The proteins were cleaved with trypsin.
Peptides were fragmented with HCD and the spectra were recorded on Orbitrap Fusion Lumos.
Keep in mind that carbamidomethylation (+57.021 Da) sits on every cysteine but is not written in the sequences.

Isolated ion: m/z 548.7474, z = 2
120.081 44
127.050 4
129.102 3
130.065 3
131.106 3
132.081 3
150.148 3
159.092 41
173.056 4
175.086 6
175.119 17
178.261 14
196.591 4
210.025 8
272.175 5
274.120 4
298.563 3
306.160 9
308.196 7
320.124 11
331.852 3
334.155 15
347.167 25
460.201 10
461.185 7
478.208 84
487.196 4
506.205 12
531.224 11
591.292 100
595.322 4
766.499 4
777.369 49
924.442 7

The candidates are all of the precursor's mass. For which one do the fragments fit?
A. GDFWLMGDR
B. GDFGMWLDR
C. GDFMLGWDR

Answer: A
Totals of matched b and y ions: 9 for A, 5 for B and 5 for C.

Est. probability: 99%
Peak annotations:
m/z 120.081: imm F
m/z 159.092: imm W
m/z 173.056: b2
m/z 175.119: y1
m/z 306.160: int(FW-CO)
m/z 320.124: b3
m/z 334.155: int(FW)
m/z 347.167: y3
m/z 460.201: y4-H2O
m/z 461.185: y4-NH3
m/z 478.208: y4
m/z 506.205: b4
m/z 591.292: y5
m/z 777.369: y6
m/z 924.442: y7